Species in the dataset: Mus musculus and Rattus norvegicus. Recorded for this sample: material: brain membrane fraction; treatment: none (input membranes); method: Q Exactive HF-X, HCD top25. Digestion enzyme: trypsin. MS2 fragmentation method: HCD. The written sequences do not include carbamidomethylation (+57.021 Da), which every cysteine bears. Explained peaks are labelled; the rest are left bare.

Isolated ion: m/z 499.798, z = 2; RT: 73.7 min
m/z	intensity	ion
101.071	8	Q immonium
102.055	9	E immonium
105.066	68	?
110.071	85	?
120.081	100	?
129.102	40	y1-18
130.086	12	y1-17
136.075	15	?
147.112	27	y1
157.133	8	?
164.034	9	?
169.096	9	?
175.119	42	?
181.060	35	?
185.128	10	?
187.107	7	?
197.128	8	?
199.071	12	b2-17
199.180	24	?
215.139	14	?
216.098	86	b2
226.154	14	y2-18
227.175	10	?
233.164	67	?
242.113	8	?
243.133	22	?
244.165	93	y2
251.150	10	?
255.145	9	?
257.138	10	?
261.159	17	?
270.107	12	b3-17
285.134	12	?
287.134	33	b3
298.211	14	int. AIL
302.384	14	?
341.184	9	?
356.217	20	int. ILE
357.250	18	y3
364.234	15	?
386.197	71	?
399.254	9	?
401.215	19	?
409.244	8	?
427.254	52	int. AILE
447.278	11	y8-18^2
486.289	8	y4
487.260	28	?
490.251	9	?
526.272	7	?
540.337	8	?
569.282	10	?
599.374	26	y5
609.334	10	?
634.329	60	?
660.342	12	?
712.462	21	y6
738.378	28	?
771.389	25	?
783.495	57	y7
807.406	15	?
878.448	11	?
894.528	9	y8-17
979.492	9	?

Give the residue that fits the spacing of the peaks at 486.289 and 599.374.
Gap: 113.085 | Match: leucine or isoleucine (L/I) | Residue mass: 113.084

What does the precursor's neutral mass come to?
Applying (m/z − 1.00728) × 2 yields 997.581 Da.

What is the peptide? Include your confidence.
SQAILEIPK (prob. 0.99)